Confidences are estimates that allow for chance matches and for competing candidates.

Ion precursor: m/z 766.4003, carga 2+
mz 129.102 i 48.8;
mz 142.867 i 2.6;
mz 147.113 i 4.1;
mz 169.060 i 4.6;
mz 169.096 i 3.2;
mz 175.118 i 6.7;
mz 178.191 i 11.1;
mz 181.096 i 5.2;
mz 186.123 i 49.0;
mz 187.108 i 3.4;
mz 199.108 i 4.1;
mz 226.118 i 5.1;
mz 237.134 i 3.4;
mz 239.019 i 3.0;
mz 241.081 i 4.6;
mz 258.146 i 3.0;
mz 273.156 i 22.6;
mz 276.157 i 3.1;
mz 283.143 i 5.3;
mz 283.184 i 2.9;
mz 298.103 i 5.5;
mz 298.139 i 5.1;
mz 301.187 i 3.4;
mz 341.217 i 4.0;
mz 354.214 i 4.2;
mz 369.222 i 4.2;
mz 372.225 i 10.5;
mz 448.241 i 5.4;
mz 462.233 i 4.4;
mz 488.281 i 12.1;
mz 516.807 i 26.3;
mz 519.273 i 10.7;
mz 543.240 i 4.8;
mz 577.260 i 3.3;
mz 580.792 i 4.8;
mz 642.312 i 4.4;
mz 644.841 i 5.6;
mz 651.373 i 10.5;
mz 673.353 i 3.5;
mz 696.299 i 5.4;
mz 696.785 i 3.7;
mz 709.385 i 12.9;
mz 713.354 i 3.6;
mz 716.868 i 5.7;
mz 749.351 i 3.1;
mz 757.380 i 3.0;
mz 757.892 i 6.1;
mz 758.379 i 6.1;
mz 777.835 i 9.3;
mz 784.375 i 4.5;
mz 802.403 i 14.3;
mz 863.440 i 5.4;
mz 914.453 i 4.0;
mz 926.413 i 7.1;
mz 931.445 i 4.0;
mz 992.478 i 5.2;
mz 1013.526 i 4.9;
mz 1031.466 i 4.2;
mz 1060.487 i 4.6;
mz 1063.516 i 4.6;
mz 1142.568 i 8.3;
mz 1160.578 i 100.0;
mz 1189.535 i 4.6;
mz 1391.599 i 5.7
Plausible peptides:
- VSGKPAESSAVAATEK - 99%
Modifications: none | Cleavages seen: 12 of 15 | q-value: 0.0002 | From protein: NADH dehydrogenase [ubiquinone] 1 alpha subcomplex subunit 7 (NDUFA7, O95182) | Protein's organism: Homo sapiens | Observed mass: 1530.786 Da | Termini: one end was not made by the enzyme
Labelled peaks: 147.113 = y1 | 276.157 = y2 | 448.241 = y4 | 519.273 = y5 | 863.440 = y9 | 992.478 = y10 | 1063.516 = y11 | 1160.578 = y12 | 580.792 = y12²⁺ | 644.841 = y13²⁺ | 673.353 = y14²⁺ | 716.868 = y15²⁺ | 187.108 = b2 | 372.225 = b4 | 914.453 = b10 | 1013.526 = b11 | 129.102 = y1-H2O | 258.146 = y2-H2O | 1142.568 = y12-H2O | 169.096 = b2-H2O | 226.118 = b3-H2O | 354.214 = b4-H2O | 757.892 = parent-NH3²⁺ | 273.156 = int(SGK) | 298.139 = int(PAE) | 543.240 = int(PAESSA)

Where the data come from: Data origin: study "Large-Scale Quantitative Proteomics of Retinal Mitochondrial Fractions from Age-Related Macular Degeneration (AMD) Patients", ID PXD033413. Source organism: Homo sapiens. Recorded for this sample: material: retinal pigment epithelium, organelle-enriched fraction; clinical group: no AMD (Minnesota Grading System stage 1). Proteolysis: trypsin. Recorded on Orbitrap Fusion Lumos.